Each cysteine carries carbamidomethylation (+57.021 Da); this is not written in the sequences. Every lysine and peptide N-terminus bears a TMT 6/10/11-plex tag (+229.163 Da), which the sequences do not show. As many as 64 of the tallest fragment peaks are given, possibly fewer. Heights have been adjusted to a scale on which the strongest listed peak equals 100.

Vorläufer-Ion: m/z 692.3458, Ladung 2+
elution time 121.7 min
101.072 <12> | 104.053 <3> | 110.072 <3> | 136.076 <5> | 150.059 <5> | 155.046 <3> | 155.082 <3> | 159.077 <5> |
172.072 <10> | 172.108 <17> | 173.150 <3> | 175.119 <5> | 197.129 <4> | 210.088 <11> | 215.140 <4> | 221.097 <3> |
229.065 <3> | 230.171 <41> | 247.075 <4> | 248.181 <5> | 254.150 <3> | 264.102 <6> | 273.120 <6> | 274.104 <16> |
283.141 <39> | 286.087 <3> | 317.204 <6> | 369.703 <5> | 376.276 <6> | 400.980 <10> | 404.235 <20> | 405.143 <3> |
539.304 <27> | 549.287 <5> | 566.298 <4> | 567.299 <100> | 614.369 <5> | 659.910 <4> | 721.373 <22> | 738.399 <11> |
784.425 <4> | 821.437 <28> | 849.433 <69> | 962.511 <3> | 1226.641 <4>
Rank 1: SSYPGQITGNM
How sure: very strong
Modified residues: only the fixed ones
Molecular formula: C56[13C]4H95N14[15N]O20S
Calculated mass: 1382.6703 Da
Precursor mass error: +4.9 ppm
Explained intensity: 77%
Bonds covered: 8 of 10
Protein's organism: Sus scrofa
Observed mass: 1382.677 Da
Order not shown by the fragments: P4-G5, T8-G9
Annotation:
150.059 → y1+
264.102 → y2+
317.204 → b1+
404.235 → b2+
567.299 → b3+
721.373 → b5+
849.433 → b6+
962.511 → b7+
247.075 → y2-NH3+
405.143 → y4-NH3+
549.287 → b3-H2O+
539.304 → a3+
821.437 → a6+
155.082 → internal PG
159.077 → internal TG
172.072 → internal GN
197.129 → internal IT-H2O
215.140 → internal IT
273.120 → internal TGN
283.141 → internal PGQ
101.072 → immonium Q
104.053 → immonium M
136.076 → immonium Y
230.171 → cleaved tag

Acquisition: Sample origin: Mus musculus. Sample conditions: material: pancreatic islets; extract: acyl-RAC palmitoylated protein enrichment. Cleavage enzyme: trypsin. Data were collected on Q Exactive HF.